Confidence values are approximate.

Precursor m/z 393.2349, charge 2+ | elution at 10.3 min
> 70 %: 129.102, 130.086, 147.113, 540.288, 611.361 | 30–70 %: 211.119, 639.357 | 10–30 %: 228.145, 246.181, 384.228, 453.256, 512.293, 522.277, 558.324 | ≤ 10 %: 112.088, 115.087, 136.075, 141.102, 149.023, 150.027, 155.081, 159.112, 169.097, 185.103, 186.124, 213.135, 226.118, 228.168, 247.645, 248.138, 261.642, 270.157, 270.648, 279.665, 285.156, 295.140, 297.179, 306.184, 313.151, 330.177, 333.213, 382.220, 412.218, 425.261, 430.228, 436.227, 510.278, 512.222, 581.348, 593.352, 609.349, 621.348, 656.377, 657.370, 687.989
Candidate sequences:
* ARPGASVK - firm
PTMs: none | Formula: C33H60N12O10 | Calculated mass: 784.4555 Da | Explained intensity: 89% | Bond coverage: 5 of 7 | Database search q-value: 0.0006
Annotation: 147.113 is y1+ | 246.181 is y2+ | 333.213 is y3+ | 558.324 is y6+ | 279.665 is y6++ | 228.145 is b2+ | 382.220 is b4+ | 453.256 is b5+ | 540.288 is b6+ | 270.648 is b6++ | 639.357 is b7+ | 129.102 is y1-H2O+ | 130.086 is y1-NH3+ | 211.119 is b2-NH3+ | 436.227 is b5-NH3+ | 522.277 is b6-H2O+ | 261.642 is b6-H2O++ | 621.348 is b7-H2O+ | 425.261 is a5+ | 512.293 is a6+ | 611.361 is a7+ | 384.228 is parent-H2O++ | 155.081 is internal-PG | 226.118 is internal-PGA | 313.151 is internal-PGAS | 412.218 is internal-PGASV | 112.088 is imm. R-NH3

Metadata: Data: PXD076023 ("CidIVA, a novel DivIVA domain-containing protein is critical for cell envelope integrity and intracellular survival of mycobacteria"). The sample: organism: Mycobacterium smegmatis; material: cell lysate immunoprecipitate; treatment: anti-FLAG pull-down; time: 12 h growth. Proteins were digested with trypsin. Spectra were recorded on orbitrap using HCD fragmentation.